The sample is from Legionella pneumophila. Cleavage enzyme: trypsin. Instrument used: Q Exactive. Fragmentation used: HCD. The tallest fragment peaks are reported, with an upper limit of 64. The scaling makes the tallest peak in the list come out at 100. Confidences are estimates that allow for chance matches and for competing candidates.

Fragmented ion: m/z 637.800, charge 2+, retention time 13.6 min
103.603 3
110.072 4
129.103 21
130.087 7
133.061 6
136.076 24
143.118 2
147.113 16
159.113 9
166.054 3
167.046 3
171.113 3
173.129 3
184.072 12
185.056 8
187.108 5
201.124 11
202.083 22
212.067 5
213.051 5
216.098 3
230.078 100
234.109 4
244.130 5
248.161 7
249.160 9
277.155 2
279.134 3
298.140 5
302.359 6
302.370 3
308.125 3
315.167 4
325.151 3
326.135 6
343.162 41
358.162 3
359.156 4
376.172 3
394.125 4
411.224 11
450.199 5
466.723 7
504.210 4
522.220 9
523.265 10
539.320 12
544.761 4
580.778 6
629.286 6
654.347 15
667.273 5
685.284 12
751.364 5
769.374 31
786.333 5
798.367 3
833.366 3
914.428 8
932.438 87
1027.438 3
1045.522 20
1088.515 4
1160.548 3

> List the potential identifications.
NDIYDDKYTK [99%]

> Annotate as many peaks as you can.
- b2, 230.078
- y7, 932.438
- b3, 343.162
- y6, 769.374
- Imm-Y, 136.076
- a2, 202.083
- y1-H2O, 129.103
- y8, 1045.522
- y1, 147.113
- y5, 654.347
- y4, 539.320
- y3, 411.224
- y8^2, 523.265
- int. IY-CO, 249.160
- int. YDDK, 522.220
- y7-H2O, 914.428
- y2, 248.161
- y1-NH3, 130.087
- y7^2, 466.723
- b3-NH3, 326.135
- y9^2, 580.778
- precursor-NH3^2, 629.286
- b2-H2O, 212.067
- int. DK, 244.130
- y6-H2O, 751.364
- b2-NH3, 213.051
- a3, 315.167
- int. DDK, 359.156
- int. YDD, 394.125
- b3-H2O, 325.151
- y9, 1160.548
- b8, 1027.438
- int. IY, 277.155

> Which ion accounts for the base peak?
m/z: 230.078 | Ion: b2 | Description: the first 2 residues (ND), charge 1+

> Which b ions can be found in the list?
b2, b3 and b8.